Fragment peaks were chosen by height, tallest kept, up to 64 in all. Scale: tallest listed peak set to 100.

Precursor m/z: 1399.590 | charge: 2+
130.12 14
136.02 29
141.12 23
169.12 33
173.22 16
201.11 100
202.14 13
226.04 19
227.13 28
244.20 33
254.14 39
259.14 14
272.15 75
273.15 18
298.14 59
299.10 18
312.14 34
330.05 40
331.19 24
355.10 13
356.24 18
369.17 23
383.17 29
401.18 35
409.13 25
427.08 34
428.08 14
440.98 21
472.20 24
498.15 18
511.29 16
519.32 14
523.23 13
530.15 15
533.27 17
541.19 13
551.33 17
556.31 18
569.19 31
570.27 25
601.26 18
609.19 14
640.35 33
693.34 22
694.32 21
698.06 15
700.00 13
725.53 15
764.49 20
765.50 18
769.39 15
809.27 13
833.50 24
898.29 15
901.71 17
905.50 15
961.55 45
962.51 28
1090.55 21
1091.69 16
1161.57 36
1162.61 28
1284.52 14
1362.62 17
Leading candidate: no confident match

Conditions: Sample organism: Mus musculus. MS/MS acquired on Orbitrap Fusion Lumos. MS2 resolution: low (0.5 m/z tolerance).